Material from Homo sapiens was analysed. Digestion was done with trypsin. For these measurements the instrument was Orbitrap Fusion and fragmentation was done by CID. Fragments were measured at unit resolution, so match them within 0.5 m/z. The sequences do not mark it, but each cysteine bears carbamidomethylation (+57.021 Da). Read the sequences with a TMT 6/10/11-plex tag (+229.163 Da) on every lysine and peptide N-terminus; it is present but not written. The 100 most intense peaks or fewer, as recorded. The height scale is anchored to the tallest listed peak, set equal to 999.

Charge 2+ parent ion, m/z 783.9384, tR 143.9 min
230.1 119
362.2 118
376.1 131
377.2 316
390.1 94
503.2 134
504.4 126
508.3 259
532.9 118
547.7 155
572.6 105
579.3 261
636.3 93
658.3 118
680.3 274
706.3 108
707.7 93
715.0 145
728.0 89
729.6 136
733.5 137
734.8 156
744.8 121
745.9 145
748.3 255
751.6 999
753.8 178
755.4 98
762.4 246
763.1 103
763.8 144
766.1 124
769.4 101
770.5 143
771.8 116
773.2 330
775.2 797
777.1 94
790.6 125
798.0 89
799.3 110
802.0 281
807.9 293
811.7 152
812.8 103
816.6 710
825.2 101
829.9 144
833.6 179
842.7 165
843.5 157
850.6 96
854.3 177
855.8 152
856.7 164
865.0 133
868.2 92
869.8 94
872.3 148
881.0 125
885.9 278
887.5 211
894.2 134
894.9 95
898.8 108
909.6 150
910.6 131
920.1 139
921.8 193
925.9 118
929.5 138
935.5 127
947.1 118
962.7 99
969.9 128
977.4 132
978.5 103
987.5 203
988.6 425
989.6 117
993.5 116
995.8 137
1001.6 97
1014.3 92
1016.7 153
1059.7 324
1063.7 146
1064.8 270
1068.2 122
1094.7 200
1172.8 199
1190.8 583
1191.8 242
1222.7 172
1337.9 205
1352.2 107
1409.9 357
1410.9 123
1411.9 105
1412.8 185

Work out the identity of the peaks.
816.6 -> y7, 887.5 -> y8, 988.6 -> y9, 1059.7 -> y10, 1190.8 -> y11, 377.2 -> b1, 508.3 -> b2, 579.3 -> b3, 680.3 -> b4, 751.6 -> b5, 1094.7 -> b8, 1222.7 -> b9, 733.5 -> b5-H2O, 775.2 -> p-H2O++, 989.6 -> y9 13C, 1191.8 -> y11 13C

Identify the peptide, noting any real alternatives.
FMATAPFVQIGR
Posterior probability: 99%

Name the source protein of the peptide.
Transmembrane protein 43 (TMEM43, Q9BTV4), residues 178 to 189.